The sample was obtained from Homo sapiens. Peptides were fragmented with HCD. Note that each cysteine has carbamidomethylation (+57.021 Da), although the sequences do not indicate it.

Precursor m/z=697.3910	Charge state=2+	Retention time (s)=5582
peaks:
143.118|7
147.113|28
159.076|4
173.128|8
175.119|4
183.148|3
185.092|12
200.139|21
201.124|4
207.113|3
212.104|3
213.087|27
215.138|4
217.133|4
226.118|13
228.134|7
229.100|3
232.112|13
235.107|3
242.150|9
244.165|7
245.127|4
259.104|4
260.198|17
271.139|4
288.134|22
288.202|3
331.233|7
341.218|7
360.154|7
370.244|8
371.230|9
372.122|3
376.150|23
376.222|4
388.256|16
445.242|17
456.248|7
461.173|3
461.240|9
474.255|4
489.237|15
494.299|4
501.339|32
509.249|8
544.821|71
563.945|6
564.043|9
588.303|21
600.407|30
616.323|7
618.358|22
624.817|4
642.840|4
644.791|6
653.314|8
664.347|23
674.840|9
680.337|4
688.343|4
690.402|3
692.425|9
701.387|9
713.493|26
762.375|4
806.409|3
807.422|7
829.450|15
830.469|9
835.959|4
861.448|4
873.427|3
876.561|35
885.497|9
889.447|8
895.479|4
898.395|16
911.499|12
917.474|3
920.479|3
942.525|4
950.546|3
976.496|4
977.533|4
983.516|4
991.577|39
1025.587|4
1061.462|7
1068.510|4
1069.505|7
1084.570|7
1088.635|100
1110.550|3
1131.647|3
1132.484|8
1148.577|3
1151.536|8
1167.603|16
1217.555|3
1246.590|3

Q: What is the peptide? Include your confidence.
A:
* ASFPDYLVIQIK | 0.99

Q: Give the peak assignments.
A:
| m/z | ion |
|---|---|
| 147.113 | y1 |
| 260.198 | y2 |
| 388.256 | y3 |
| 501.339 | y4 |
| 600.407 | y5 |
| 713.493 | y6 |
| 876.561 | y7 |
| 991.577 | y8 |
| 1088.635 | y9 |
| 544.821 | y9++ |
| 618.358 | y10++ |
| 159.076 | b2 |
| 370.244 | y3-H2O |
| 371.230 | y3-NH3 |
| 288.134 | b3-H2O |
| 185.092 | internal PD-CO |
| 207.113 | internal SF-CO |
| 213.087 | internal PD |
| 217.133 | internal FP-CO |
| 235.107 | internal SF |
| 242.150 | internal IQ |
| 245.127 | internal FP |
| 341.218 | internal VIQ |
| 360.154 | internal FPD |
| 376.150 | internal PDY |
| 376.222 | internal YLV |
| 489.237 | internal PDYL |
| 588.303 | internal PDYLV |
| 701.387 | internal PDYLVI |

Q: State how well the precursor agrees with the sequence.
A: From the calculated m/z, 697.3899, an error of +1.5 ppm follows.